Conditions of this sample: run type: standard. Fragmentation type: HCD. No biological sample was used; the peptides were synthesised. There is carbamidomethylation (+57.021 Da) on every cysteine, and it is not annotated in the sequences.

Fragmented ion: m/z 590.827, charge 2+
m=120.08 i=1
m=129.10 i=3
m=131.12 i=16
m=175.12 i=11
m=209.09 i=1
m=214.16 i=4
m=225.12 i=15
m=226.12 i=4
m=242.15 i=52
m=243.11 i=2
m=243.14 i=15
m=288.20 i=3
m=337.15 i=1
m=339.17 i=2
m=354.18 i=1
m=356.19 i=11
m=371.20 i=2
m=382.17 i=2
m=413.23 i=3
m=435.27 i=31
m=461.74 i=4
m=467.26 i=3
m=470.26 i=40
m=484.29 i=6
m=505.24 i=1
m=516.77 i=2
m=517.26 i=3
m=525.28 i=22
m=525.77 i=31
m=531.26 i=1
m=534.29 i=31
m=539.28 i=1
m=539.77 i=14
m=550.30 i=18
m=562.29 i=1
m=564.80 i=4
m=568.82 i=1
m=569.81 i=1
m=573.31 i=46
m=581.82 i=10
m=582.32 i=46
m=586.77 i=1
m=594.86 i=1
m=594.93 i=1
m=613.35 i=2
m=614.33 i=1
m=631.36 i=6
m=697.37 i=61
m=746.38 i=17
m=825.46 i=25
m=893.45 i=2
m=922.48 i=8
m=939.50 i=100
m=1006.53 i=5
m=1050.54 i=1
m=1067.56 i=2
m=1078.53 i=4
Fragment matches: imm F (120.08), y1 (175.12), a2 (214.16), b2-NH3 (225.12), b2 (242.15), internal QN (243.11), internal NK (243.14), y2 (288.20), b3-NH3 (339.17), b3 (356.19), internal QNK (371.20), y6++ (413.23), y3 (435.27), y7-NH3++ (461.74), b4-NH3 (467.26), y7++ (470.26), b4 (484.29), internal NKFD (505.24), y8-H2O++ (525.28), y8-NH3++ (525.77), y8++ (534.29), y4 (550.30), p-H2O++ (581.82), p-NH3++ (582.32), b5-H2O (613.35), b5-NH3 (614.33), b5 (631.36), y5 (697.37), b6 (746.38), y6 (825.46), b7 (893.45), y7-NH3 (922.48), y7 (939.50), b8 (1006.53), y8-NH3 (1050.54), y8 (1067.56)
Call: LQNKFDFLR
Posterior probability: 99%
Other possibilities: none
Chemical formula: C55H85N15O14; Stretches of unproven order: none